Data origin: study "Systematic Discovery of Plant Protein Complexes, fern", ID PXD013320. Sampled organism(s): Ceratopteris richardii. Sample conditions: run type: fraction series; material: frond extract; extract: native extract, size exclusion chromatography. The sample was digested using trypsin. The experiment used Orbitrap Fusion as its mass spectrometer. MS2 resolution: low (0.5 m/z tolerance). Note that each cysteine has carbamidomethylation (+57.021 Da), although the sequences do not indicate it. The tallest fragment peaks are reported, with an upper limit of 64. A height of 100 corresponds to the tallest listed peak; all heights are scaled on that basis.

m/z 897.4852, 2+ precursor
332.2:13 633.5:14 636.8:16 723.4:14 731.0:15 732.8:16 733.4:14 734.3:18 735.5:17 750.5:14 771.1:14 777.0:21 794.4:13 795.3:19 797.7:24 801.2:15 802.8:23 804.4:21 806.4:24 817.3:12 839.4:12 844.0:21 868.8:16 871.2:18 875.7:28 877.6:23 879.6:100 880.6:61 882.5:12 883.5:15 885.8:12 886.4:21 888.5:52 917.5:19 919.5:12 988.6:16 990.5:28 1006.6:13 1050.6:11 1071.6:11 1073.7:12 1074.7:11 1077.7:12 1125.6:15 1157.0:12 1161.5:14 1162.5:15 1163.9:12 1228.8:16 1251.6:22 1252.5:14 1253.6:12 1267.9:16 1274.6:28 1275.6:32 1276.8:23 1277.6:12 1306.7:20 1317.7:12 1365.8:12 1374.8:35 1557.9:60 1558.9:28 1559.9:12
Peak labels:
332.2 → b3-H2O
633.5 → b6
804.4 → y8
877.6 → b8
888.5 → precursor-H2O++
917.5 → y9
990.5 → b9
1077.7 → b10
1161.5 → y11
1274.6 → y12
1557.9 → y15
Interpretation: HVLAVLDELSAEELGAK (near certain)
Modifications: none; Elemental formula: C79H132N20O27; Theoretical neutral mass: 1792.9571 Da; Taxon: Ceratopteris richardii; Precursor neutral mass: 1792.956 Da; Residues whose order the peaks leave open: H1-V2, L3-V5, D7-E8, A11-K17